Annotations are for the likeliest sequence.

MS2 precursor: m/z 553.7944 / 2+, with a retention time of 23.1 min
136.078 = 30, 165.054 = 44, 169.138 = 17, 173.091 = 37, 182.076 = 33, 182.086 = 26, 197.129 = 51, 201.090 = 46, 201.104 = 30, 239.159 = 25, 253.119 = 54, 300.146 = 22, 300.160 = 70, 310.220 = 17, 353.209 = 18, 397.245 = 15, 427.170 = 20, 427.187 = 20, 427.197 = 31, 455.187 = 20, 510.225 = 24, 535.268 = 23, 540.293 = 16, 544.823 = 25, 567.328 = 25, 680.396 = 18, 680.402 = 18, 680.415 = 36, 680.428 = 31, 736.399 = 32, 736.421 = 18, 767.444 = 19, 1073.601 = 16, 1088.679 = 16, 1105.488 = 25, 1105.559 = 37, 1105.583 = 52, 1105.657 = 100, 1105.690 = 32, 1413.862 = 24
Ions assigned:
182.086	y1
253.119	y2
427.187	y4
736.399	y7
201.090	b2
300.160	b3
567.328	b6
680.396	b7
767.444	b8
173.091	a2
310.220	int(PVI)
397.245	int(PVIS)
136.078	Imm-Y
Matches: {"AEVAPVISSAY": "99%"}
Mods: none
Formula: C50H79N11O17
Theoretical neutral mass: 1105.5655 Da
Backbone bonds with an ion: 8 of 10
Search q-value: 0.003
Protein: Zinc finger protein Helios (IKZF2, Q9UKS7)
Species: Homo sapiens
Observed mass: 1105.574 Da
Order not shown by the fragments: A1-E2, P5-V6

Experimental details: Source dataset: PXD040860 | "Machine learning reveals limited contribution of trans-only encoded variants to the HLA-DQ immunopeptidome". The biological material was derived from Homo sapiens. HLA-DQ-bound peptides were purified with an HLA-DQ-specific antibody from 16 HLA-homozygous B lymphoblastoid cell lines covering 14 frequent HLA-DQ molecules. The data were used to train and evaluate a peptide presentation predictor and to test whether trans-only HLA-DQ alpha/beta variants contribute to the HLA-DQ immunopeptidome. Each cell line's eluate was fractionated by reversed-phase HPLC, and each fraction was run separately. Sample conditions: run type: fraction series; strain: IHW09063; material: HLA-homozygous B lymphoblastoid cells; medium: RPMI with 15% fetal bovine serum and sodium pyruvate; extract: HLA-DQ-bound peptides (SPVL3 antibody affinity eluate); fraction: RP-HPLC fraction 20. Digestion: none; peptides measured without protease treatment. Recorded on TripleTOF 5600.